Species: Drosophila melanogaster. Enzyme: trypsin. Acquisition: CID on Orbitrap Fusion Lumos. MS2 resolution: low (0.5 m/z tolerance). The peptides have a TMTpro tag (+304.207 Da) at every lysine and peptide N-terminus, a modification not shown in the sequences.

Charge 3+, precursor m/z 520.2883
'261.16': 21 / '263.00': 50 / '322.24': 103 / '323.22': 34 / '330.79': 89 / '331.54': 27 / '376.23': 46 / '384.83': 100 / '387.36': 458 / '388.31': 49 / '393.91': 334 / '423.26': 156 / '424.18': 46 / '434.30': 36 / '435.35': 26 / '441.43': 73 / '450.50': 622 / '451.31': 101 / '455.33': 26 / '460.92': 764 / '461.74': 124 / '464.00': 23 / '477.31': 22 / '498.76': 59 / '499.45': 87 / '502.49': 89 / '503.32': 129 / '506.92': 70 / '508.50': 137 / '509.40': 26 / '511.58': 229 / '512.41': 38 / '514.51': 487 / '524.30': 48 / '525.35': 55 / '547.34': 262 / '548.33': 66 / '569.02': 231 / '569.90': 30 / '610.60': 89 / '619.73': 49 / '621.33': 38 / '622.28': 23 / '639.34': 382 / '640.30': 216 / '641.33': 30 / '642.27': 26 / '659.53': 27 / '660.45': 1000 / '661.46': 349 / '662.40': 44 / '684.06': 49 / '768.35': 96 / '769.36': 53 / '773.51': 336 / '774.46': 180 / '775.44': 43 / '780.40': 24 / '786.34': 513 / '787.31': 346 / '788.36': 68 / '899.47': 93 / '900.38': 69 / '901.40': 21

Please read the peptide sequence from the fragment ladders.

Charge 3+ and m/z 520.2883 put the neutral mass of the precursor at 1557.843 Da.

In the y series, reading runs from the C-terminus and begins at water plus a proton (19.018):
y2 322.24: +303.22 = maybe F + R, or M(+15.99) + R; order not shown
y3 423.26: +101.02 = T
y4 524.30: +101.04 = T
y5 639.34: +115.04 = D
y6 786.34: +147.00 = tentatively F, or M(+15.99)
y7 899.47: +113.13 = L/I
Beyond the last y ion, up to the whole peptide (MH+): 659.38 = a gap, not read here

The b-ion series, read from the N-terminus, with a start of 1.007 (one proton):
b1 434.30: +433.29 = E with the terminal +304.21
b2 547.34: +113.04 = L/I
b3 660.45: +113.11 = L/I
b4 773.51: +113.06 = L/I

So far the sequence reads ELLL[147.00 Da]DTT[303.22 Da], with masses in place of the unread parts. L is written for L/I.

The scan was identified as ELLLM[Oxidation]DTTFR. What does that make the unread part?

147.00: M[Oxidation], 147.035 by calculation
303.22: FR, 303.170 by calculation
The whole peptide comes to 1557.840 Da, against 1557.843 measured.

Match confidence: very strong, 99%
Ions assigned: 322.24 [y2], 330.79 [b3++], 384.83 [y6-H2O++], 393.91 [y6++], 423.26 [y3], 424.18 [y3 isotope], 434.30 [b1], 450.50 [y7++], 460.92 [b5++], 506.92 [y8++], 514.51 [prec-H2O+++], 524.30 [y4], 547.34 [b2], 548.33 [b2 isotope], 569.02 [b7++], 610.60 [b8-H2O++], 621.33 [y5-H2O], 639.34 [y5], 660.45 [b3], 661.46 [b3 isotope], 768.35 [y6-H2O], 773.51 [b4], 774.46 [b4 isotope], 786.34 [y6], 899.47 [y7]